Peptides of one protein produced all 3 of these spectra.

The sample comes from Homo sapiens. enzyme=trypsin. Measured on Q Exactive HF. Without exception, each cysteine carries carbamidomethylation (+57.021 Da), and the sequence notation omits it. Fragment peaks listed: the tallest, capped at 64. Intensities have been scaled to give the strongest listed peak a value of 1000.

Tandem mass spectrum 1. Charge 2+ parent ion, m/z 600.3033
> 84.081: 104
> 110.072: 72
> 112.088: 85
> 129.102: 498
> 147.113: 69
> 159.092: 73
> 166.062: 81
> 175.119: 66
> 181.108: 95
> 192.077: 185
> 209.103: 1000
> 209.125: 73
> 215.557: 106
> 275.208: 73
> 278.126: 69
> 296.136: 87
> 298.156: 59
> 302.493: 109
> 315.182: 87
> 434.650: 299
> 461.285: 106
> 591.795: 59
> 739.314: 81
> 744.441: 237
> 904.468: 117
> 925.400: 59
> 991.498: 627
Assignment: AHSCPSVWKK
Confidence: firm
What each peak is:
84.08 imm(K-NH3)
110.07 imm(H)
129.10 y1-H2O
147.11 y1
159.09 imm(W)
181.11 a2
209.10 b2
275.21 y2
278.13 b3-H2O
296.14 b3
315.18 int(WK)
461.29 y3
591.80 prec-NH3²⁺
739.31 b7
744.44 y6
904.47 y7
925.40 b8
991.50 y8

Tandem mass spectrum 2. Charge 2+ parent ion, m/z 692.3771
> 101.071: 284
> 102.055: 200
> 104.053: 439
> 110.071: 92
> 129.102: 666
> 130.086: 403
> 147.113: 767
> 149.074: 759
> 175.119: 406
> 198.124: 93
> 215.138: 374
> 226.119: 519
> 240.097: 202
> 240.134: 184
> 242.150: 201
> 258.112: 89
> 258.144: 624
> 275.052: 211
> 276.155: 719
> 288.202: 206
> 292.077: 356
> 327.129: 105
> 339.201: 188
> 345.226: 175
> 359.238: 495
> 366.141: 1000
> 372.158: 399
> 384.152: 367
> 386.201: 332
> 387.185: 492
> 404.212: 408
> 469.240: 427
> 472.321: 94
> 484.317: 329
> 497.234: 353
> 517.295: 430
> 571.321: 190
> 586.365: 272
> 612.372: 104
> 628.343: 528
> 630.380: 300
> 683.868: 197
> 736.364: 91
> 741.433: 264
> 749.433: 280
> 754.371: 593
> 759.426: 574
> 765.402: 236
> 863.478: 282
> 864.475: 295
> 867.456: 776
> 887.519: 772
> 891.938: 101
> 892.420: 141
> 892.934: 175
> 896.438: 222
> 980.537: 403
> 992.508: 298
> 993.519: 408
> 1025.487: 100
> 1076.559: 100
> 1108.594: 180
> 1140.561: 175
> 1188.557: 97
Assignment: [Gln->pyro-Glu]-QGASGIKEIIQEK
Confidence: firm
What each peak is:
101.07 imm(Q)
102.06 imm(E)
129.10 y1-H2O
130.09 y1-NH3
147.11 y1
240.10 b3
242.15 int(IQ)
258.14 y2-H2O
276.16 y2
327.13 b4
366.14 b5-H2O
384.15 b5
386.20 y3-H2O
387.19 y3-NH3
404.21 y3
469.24 a6
497.23 b6
517.30 y4
612.37 y5-H2O
628.34 y12-NH3²⁺
630.38 y5
683.87 prec-NH3²⁺
736.36 b8-H2O
754.37 b8
759.43 y6
867.46 b9
887.52 y7
980.54 b10
1108.59 b11

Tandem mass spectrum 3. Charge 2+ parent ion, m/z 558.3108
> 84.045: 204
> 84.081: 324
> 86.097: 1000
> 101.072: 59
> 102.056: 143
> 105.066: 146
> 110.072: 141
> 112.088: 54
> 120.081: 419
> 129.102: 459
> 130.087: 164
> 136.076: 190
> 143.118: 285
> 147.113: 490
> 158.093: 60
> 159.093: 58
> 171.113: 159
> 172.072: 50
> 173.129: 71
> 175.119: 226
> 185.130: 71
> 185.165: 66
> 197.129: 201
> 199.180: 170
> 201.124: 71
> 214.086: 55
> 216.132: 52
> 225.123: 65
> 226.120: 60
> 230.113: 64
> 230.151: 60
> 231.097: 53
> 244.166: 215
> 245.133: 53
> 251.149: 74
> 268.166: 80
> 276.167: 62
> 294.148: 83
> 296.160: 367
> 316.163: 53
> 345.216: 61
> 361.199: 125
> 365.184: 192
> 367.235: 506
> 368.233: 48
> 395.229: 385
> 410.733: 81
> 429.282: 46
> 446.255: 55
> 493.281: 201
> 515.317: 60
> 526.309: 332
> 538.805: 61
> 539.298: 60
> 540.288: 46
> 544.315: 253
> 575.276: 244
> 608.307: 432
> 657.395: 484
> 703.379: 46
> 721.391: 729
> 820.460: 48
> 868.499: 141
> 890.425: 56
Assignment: [Gln->pyro-Glu]-QLAVLDKAM[Oxidation]K
Confidence: firm
What each peak is:
84.05 a1
84.08 imm(K-NH3)
86.10 imm(L/I)
101.07 imm(Q)
129.10 y1-H2O
130.09 y1-NH3
143.12 int(AV-CO)
147.11 y1
171.11 int(AV)
185.13 int(LA)
197.13 a2
225.12 b2
230.15 y2-CH4SO
268.17 a3
294.15 y2
296.16 b3
361.20 y6²⁺
365.18 y3
367.24 a4
395.23 b4
410.73 y7²⁺
429.28 y4-CH4SO
446.26 y8²⁺
493.28 y4
526.31 prec-CH4SO²⁺
608.31 y5
657.40 y6-CH4SO
703.38 y6-H2O
721.39 y6
820.46 y7

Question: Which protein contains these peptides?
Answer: Vitamin K-dependent protein S (PROS1, P07225).

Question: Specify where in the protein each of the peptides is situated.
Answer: QGASGIKEIIQEK (458-470), QLAVLDKAMK (603-612), AHSCPSVWKK (663-672).

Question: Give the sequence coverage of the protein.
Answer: Coverage 5% (33/676 residues).